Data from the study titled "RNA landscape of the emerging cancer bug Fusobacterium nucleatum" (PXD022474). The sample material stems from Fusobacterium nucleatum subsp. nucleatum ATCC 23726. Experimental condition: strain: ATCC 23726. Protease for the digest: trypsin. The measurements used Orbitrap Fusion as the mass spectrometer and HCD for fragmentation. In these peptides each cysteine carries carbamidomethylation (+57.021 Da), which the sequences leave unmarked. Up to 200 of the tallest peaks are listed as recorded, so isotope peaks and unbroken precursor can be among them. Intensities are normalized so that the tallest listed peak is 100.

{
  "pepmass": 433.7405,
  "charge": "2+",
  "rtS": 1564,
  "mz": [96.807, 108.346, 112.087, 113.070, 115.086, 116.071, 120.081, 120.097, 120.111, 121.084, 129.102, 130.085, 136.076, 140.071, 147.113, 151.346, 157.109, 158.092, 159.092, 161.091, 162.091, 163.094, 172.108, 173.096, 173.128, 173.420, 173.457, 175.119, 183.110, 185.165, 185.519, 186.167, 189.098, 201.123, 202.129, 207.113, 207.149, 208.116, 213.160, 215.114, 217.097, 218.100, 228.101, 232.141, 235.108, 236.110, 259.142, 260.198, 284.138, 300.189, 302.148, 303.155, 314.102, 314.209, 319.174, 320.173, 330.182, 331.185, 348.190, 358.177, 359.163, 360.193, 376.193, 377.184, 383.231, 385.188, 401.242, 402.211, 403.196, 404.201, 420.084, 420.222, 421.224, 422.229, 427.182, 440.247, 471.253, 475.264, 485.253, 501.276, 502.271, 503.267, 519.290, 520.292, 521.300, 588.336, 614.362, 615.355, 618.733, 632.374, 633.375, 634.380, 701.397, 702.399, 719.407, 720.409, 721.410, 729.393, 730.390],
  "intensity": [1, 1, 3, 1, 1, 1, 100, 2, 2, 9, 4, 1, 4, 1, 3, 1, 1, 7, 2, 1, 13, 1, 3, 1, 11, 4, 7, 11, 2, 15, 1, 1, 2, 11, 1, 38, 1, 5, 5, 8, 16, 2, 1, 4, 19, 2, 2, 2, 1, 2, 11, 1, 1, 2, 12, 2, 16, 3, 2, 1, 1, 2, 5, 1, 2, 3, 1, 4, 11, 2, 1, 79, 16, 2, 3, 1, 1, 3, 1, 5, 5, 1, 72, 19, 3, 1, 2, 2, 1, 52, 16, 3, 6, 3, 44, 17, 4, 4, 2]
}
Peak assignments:
* 112.087 = R-NH3 immonium
* 120.081 = F immonium
* 121.084 = F immonium isotope
* 157.109 = y(1)-H2O
* 158.092 = y(1)-NH3
* 173.128 = int SL-CO
* 175.119 = y(1)
* 185.165 = int LV-CO
* 186.167 = int LV-CO isotope
* 201.123 = int SL
* 202.129 = int SL isotope
* 207.113 = a(2)
* 208.116 = a(2) isotope
* 213.160 = int LV
* 215.114 = y(2)-NH3
* 217.097 = b(2)-H2O
* 218.100 = b(2)-H2O isotope
* 232.141 = y(2)
* 235.108 = b(2)
* 236.110 = b(2) isotope
* 302.148 = y(3)-NH3
* 314.209 = int LVT
* 319.174 = y(3)
* 320.173 = y(3) isotope
* 330.182 = b(3)-H2O
* 331.185 = b(3)-H2O isotope
* 348.190 = b(3)
* 401.242 = int SLVT
* 402.211 = y(4)-H2O
* 403.196 = y(4)-NH3
* 404.201 = y(4)-NH3 isotope
* 420.222 = y(4)
* 421.224 = y(4) isotope
* 422.229 = y(4) 2nd isotope
* 501.276 = y(5)-H2O
* 519.290 = y(5)
* 520.292 = y(5) isotope
* 521.300 = y(5) 2nd isotope
* 614.362 = y(6)-H2O
* 632.374 = y(6)
* 633.375 = y(6) isotope
* 634.380 = y(6) 2nd isotope
* 701.397 = y(7)-H2O
* 702.399 = y(7)-H2O isotope
* 719.407 = y(7)
* 720.409 = y(7) isotope
* 721.410 = y(7) 2nd isotope
Interpretation: FSLVTSGR, almost certain
Calculated monoisotopic mass: 865.4658 Da; Bonds covered: 7 of 7; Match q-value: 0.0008; Order taken from the database: none